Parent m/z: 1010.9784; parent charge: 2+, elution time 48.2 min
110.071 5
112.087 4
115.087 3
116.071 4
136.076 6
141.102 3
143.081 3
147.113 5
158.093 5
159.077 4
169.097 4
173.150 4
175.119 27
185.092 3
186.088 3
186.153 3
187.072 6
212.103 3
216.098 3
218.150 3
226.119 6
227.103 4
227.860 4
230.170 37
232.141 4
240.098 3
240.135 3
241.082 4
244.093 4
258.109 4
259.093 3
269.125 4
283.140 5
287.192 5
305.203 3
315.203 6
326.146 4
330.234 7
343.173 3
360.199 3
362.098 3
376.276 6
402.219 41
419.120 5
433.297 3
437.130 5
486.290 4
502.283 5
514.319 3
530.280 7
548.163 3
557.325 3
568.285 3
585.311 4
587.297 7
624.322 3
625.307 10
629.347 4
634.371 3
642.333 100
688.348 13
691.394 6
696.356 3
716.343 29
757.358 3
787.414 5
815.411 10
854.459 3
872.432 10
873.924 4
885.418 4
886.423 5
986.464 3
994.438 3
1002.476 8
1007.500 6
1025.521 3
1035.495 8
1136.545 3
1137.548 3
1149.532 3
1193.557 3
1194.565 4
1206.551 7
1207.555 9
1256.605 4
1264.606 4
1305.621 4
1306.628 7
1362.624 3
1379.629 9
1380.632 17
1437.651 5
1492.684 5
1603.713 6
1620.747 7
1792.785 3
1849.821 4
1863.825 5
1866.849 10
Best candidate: (+229.16)-GDQGEVGYTGADGPQGQR 0.99
Mods: a TMT 6/10/11-plex tag on the N-terminus
Error: -1.3 ppm
Share of listed intensity explained: 65%
Backbone bonds with an ion: 15 of 17
Annotated peaks:
642.333: y6
402.219: b2
230.170: tag ion
716.343: b5
175.119: y1
688.348: a5
625.307: y6-NH3
815.411: b6
872.432: b7
1379.629: b12
1207.555: y12 iso1
1002.476: prec-NH3++
1035.495: b8
530.280: b3
587.297: b4
1206.551: y12
1007.500: a8
226.119: internal PQ
187.072: internal GE
136.076: Imm-Y
287.192: b1
158.093: y1-NH3
283.140: internal GPQ
502.283: a3
787.414: a6
886.423: y9 iso1
112.087: Imm-R-NH3
885.418: y9
585.311: y5
1194.565: b10 iso1
159.077: internal TG
1305.621: y13
1264.606: b11
244.093: internal DQ
1137.548: b9 iso1
986.464: y10
186.088: internal QG
1149.532: y11
360.199: y3
757.358: y7
1193.557: b10
568.285: y5-NH3
1136.545: b9
343.173: y3-NH3
216.098: internal DQ-CO

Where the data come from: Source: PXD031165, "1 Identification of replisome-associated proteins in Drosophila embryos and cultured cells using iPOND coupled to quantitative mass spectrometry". Sample species: Drosophila melanogaster. Sample conditions: extract: iPOND streptavidin pull-down of EdU-labelled nascent chromatin; multiplexed conditions: EdU pulse and thymidine chase replicates. enzyme=trypsin. Spectra were acquired by HCD fragmentation.